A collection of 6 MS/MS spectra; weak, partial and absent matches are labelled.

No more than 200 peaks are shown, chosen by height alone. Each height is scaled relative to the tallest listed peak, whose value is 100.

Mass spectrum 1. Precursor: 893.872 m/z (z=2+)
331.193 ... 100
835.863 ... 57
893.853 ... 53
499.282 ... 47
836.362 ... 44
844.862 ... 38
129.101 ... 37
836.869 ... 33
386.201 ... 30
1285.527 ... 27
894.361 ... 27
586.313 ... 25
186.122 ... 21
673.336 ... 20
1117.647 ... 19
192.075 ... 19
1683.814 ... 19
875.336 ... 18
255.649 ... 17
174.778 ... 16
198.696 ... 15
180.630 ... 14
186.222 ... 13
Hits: unassigned
Measured neutral mass: 1785.729 Da

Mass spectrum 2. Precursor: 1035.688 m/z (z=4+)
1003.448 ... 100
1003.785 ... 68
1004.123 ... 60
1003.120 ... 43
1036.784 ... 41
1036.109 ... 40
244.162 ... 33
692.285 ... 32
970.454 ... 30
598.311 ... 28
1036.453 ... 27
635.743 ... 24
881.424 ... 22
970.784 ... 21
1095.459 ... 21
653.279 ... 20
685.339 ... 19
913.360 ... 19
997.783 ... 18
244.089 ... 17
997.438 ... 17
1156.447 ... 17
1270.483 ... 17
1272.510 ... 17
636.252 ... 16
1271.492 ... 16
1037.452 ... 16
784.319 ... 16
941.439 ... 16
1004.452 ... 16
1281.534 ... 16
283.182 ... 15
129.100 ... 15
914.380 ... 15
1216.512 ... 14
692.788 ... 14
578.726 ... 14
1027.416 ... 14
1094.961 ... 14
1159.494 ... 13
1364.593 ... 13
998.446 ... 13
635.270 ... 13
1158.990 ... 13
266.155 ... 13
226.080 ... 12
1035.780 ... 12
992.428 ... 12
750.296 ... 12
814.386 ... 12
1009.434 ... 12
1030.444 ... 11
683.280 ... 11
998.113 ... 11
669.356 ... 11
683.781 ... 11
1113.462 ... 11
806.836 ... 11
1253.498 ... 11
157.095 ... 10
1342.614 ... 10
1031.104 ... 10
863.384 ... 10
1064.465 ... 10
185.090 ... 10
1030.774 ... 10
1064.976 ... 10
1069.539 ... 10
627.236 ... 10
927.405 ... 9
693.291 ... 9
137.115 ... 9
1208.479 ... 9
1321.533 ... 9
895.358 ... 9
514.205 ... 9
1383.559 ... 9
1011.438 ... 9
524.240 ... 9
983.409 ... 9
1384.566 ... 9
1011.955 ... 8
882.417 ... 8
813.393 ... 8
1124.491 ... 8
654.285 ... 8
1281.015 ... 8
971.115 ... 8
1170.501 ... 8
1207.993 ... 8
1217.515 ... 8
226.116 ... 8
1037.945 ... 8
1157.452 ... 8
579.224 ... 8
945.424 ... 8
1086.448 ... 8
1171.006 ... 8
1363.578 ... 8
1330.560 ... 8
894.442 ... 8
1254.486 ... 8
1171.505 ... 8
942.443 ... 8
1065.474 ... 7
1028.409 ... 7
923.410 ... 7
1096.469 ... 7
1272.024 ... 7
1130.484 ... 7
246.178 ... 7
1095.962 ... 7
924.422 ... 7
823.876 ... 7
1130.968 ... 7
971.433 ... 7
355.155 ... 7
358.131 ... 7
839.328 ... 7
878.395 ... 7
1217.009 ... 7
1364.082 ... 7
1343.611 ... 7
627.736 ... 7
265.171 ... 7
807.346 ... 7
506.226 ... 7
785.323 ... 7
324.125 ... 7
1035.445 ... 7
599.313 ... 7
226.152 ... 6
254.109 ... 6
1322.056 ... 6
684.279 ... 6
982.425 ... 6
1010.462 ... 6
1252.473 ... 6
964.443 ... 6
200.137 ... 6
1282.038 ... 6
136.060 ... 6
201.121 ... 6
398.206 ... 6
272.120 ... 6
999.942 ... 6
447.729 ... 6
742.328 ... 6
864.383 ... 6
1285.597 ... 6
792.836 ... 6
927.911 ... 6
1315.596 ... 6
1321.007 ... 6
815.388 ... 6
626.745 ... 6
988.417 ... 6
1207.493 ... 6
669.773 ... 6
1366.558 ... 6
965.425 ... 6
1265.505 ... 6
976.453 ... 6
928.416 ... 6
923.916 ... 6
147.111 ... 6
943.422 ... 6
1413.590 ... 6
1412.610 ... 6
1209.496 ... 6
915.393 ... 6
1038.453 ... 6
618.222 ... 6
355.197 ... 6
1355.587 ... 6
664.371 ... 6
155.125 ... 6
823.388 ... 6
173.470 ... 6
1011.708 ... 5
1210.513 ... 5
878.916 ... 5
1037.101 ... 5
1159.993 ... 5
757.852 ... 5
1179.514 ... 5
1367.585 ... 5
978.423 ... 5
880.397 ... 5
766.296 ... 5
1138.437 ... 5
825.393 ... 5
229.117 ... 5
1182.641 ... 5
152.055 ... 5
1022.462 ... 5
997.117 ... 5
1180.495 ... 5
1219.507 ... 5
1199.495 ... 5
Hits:
- EGHSLEMENENLVENGADSDEDDNS[+79.9663]FLKQQSPQEPK [more likely than not, 70%]
- EGHSLEMENENLVENGADS[+79.9663]DEDDNSFLKQQSPQEPK [less likely, 25%]
Protein match: LIM domain and actin-binding protein 1 (LIMA1, Q9UHB6)
Protein's organism: Homo sapiens
Measured neutral mass: 4138.723 Da
Annotated peaks (first sequence): 147.11 = y1, 244.16 = y2, 598.31 = y5, 685.34 = y6, 813.39 = y7, 1069.54 = y9, 1182.64 = y10, 1086.45 = y18++, 324.13 = b3, 524.24 = b5, 653.28 = b6, 784.32 = b7, 913.36 = b8, 1027.42 = b9, 514.21 = b9++, 1156.45 = b10, 578.73 = b10++, 1270.48 = b11, 635.74 = b11++, 1383.56 = b12, 692.29 = b12++, 927.41 = b17++, 129.10 = y1-H2O, 226.15 = y2-H2O, 355.20 = y3-H2O, 814.39 = y14-H3PO4++, 1094.96 = y19-H3PO4++, 1130.48 = y20-H3PO4++, 1158.99 = y21-H3PO4++, 1321.01 = y23-NH3++, 506.23 = b5-H2O, 635.27 = b6-H2O, 766.30 = b7-H2O, 895.36 = b8-H2O, 1138.44 = b10-H2O, 1252.47 = b11-H2O, 626.75 = b11-H2O++, 627.24 = b11-NH3++, 1366.56 = b12-NH3, 683.28 = b12-H2O++, 1355.59 = a12, 244.09 = GAD internal, 355.16 = PQE internal, 358.13 = NEN internal, 579.22 = b10++ 13C, 599.31 = y5 13C, 627.74 = b11-NH3++ 13C, 636.25 = b11++ 13C, 654.29 = b6 13C, 683.78 = b12-H2O++ 13C, 684.28 = b12-H2O++ 13C2, 692.79 = b12++ 13C, 693.29 = b12++ 13C2, 785.32 = b7 13C, 927.91 = b17++ 13C, 928.42 = b17++ 13C2, 1028.41 = b9 13C, 1095.46 = y19-H3PO4++ 13C, 1095.96 = y19-H3PO4++ 13C2, 1096.47 = y19-H3PO4++ 13C3, 1130.97 = y20-H3PO4++ 13C, 1157.45 = b10 13C, 1159.49 = y21-H3PO4++ 13C, 1159.99 = y21-H3PO4++ 13C2, 1271.49 = b11 13C, 1272.51 = b11 13C2, 1384.57 = b12 13C

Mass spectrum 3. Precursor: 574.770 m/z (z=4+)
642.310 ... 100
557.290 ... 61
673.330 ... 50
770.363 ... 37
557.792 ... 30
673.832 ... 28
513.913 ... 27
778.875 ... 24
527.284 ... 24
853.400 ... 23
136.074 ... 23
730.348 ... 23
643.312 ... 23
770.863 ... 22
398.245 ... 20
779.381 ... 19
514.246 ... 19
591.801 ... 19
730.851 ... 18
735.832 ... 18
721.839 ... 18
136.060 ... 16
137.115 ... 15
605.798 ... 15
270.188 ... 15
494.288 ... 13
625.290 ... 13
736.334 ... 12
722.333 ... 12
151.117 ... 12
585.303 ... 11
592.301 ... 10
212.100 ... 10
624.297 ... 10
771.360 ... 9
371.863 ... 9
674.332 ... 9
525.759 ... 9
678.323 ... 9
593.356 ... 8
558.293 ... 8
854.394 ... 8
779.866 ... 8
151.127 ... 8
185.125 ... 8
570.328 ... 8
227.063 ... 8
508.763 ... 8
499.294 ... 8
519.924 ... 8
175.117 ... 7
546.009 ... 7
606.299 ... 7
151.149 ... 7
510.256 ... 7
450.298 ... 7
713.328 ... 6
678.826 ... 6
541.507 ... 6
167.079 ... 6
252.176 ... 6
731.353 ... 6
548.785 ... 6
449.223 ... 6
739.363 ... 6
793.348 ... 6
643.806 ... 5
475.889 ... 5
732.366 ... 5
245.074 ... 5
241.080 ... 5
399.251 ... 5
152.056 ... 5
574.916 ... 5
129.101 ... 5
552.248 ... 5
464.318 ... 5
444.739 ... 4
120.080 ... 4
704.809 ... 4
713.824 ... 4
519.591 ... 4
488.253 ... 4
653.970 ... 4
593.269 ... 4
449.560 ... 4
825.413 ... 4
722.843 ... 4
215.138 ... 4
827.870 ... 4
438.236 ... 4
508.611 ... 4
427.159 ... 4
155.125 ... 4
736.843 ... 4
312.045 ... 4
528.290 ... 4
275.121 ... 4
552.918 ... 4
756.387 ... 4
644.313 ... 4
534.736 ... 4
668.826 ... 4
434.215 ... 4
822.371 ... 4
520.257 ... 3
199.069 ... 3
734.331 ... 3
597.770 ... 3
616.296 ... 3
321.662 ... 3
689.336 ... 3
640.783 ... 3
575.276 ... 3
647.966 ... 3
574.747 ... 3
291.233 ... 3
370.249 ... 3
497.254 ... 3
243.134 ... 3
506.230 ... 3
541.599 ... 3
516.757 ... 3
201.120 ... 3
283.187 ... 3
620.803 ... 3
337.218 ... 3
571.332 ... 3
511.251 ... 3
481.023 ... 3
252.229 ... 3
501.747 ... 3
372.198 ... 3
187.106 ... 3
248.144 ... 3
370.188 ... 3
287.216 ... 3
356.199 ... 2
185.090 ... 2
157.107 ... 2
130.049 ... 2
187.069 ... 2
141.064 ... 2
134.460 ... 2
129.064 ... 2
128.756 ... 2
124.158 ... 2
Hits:
- RLQEDPNYS[+79.9663]PQRFPNAQR [almost certain, 99%]
Protein match: Large proline-rich protein BAG6 (BAG6, P46379)
Protein's organism: Homo sapiens
Measured neutral mass: 2295.051 Da
Annotated peaks: 175.12 = y1, 488.25 = y4, 585.30 = y5, 732.37 = y6, 444.74 = y7++, 508.76 = y8++, 557.29 = y9++, 371.86 = y9+++, 827.87 = y13++, 552.25 = y13+++, 270.19 = b2, 398.25 = b3, 527.28 = b4, 642.31 = b5, 321.66 = b5++, 739.36 = b6, 370.19 = b6++, 853.40 = b7, 157.11 = y1-H2O, 356.20 = y3-H2O, 548.79 = y9-NH3++, 591.80 = y10-H3PO4++, 673.33 = y11-H3PO4++, 713.33 = y11-H2O++, 730.35 = y12-H3PO4++, 778.88 = y13-H3PO4++, 252.18 = b2-H2O, 510.26 = b4-NH3, 624.30 = b5-H2O, 625.29 = b5-NH3, 370.25 = a3, 499.29 = a4, 825.41 = a7, 212.10 = PN internal, 227.06 = ED-H2O internal, 245.07 = ED internal, 120.08 = F immonium, 136.07 = Y immonium, 372.20 = y9+++ 13C, 399.25 = b3 13C, 511.25 = b4-NH3 13C, 528.29 = b4 13C, 557.79 = y9++ 13C, 558.29 = y9++ 13C2, 592.30 = y10-H3PO4++ 13C, 643.31 = b5 13C, 644.31 = b5 13C2, 673.83 = y11-H3PO4++ 13C, 674.33 = y11-H3PO4++ 13C2, 713.82 = y11-H2O++ 13C, 730.85 = y12-H3PO4++ 13C, 731.35 = y12-H3PO4++ 13C2, 779.38 = y13-H3PO4++ 13C, 854.39 = b7 13C

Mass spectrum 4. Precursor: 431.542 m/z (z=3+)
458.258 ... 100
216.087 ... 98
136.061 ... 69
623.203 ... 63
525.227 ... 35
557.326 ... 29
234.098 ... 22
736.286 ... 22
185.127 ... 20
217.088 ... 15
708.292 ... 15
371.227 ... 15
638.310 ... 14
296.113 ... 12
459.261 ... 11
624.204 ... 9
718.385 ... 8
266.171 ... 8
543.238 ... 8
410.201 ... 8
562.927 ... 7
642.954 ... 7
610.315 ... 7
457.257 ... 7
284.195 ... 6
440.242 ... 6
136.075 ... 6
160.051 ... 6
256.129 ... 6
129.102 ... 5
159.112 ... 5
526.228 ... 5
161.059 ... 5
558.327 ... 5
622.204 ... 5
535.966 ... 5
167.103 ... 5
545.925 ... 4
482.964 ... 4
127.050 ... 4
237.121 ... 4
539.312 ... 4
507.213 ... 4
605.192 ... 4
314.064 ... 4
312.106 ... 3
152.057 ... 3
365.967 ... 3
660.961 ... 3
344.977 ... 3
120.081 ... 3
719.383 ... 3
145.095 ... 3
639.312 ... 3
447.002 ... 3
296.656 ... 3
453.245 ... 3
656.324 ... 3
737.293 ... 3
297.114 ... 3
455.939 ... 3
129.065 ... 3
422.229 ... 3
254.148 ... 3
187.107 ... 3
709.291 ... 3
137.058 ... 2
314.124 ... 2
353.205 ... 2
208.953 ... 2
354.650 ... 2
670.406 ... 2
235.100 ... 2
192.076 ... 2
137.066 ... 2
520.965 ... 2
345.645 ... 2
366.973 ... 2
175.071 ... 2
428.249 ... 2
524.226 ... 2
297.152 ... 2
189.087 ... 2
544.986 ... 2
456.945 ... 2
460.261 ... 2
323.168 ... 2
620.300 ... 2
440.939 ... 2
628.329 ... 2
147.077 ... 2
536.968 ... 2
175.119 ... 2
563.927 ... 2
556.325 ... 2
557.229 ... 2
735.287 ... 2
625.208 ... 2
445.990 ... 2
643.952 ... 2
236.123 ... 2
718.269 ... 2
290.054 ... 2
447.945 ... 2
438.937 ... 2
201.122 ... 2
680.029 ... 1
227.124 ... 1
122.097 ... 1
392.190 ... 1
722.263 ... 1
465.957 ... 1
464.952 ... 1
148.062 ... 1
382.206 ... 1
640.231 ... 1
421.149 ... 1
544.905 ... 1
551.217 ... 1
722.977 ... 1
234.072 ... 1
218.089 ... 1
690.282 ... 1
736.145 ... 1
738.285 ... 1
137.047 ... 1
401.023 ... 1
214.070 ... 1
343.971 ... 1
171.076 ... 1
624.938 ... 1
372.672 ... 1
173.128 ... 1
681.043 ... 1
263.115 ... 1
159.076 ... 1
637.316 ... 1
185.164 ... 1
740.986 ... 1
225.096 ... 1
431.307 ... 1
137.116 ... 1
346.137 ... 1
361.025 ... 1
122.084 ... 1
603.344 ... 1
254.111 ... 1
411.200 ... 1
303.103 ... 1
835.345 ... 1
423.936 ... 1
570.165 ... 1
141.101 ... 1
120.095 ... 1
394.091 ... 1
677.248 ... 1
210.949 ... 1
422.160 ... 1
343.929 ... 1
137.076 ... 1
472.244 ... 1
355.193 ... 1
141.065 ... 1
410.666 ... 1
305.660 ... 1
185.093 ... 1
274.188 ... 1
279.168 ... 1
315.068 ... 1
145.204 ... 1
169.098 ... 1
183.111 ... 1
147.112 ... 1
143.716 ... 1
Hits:
- SR[+10.0083]S[+79.9663]SDIVSSVR[+10.0083] [highly likely, 85%]
- SR[+10.0083]SS[+79.9663]DIVSSVR[+10.0083] [less likely, 10%]
Protein match: GTPase-activating protein and VPS9 domain-containing protein 1 (GAPVD1, Q14C86)
Protein's organism: Homo sapiens
Measured neutral mass: 1291.604 Da
Annotated peaks (first sequence): 185.13 = y1, 284.20 = y2, 371.23 = y3, 458.26 = y4, 557.33 = y5, 279.17 = y5++, 670.41 = y6, 254.15 = b2, 421.15 = b3, 623.20 = b5, 312.11 = b5++, 736.29 = b6, 440.24 = y4-H2O, 539.31 = y5-H2O, 237.12 = b2-NH3, 323.17 = b3-H3PO4, 410.20 = b4-H3PO4, 525.23 = b5-H3PO4, 605.19 = b5-H2O, 263.12 = b5-H3PO4++, 303.10 = b5-H2O++, 638.31 = b6-H3PO4, 708.29 = a6, 147.08 = SS-CO internal, 159.11 = VS-CO internal, 169.10 = VS-H2O internal, 175.07 = SS internal, 187.11 = VS internal, 411.20 = b4-H3PO4 13C, 459.26 = y4 13C, 460.26 = y4 13C2, 526.23 = b5-H3PO4 13C, 558.33 = y5 13C, 624.20 = b5 13C, 625.21 = b5 13C2, 639.31 = b6-H3PO4 13C, 709.29 = a6 13C, 737.29 = b6 13C, 738.29 = b6 13C2

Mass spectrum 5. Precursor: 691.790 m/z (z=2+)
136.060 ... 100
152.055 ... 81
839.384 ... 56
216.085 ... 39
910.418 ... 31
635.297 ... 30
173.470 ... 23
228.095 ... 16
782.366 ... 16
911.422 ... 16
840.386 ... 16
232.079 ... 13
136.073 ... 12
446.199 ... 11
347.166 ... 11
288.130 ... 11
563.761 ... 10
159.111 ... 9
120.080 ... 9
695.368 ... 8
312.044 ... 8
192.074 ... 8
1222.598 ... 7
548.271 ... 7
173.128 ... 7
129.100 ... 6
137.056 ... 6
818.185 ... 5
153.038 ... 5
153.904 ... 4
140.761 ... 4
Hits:
- SAS[+79.9663]FAGFSSAQSR [more likely than not, 65%]
- S[+79.9663]ASFAGFSSAQSR [less likely, 35%]
Protein match: RIPOR family member 3 (RIPOR3, Q96MK2)
Protein's organism: Homo sapiens
Measured neutral mass: 1381.565 Da
Annotated peaks (first sequence): 548.27 = y5, 635.30 = y6, 782.37 = y7, 839.38 = y8, 910.42 = y9, 563.76 = y11-H3PO4++, 228.10 = b3-H3PO4, 446.20 = b5-H3PO4, 120.08 = F immonium, 840.39 = y8 13C, 911.42 = y9 13C

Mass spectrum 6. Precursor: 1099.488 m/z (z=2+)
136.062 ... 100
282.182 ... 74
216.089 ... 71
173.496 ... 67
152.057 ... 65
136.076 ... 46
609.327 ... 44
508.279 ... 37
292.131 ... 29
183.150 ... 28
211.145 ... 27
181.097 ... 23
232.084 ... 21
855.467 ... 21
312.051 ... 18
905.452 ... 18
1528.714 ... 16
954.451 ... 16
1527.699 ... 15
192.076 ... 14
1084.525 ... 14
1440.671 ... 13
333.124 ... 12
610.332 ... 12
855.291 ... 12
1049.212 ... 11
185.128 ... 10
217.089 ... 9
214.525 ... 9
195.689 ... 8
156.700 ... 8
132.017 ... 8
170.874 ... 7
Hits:
- YQPLASTAS[+79.9663]DNDFVTPEPR[+10.0083] [more likely than not, 75%]
- YQPLAST[+79.9663]ASDNDFVTPEPR[+10.0083] [less likely, 20%]
Protein match: Condensin complex subunit 1 (NCAPD2, Q15021)
Protein's organism: Homo sapiens
Measured neutral mass: 2196.961 Da
Annotated peaks (first sequence): 185.13 = y1, 282.18 = y2, 508.28 = y4, 609.33 = y5, 855.47 = y7, 292.13 = b2, 1440.67 = y13-H3PO4, 1527.70 = y14-H3PO4, 136.08 = Y immonium, 610.33 = y5 13C, 1528.71 = y14-H3PO4 13C

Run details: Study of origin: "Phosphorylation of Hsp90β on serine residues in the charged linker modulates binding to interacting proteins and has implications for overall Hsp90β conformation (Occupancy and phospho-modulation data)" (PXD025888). Sample: Homo sapiens. Mass spectrometer: Orbitrap Fusion.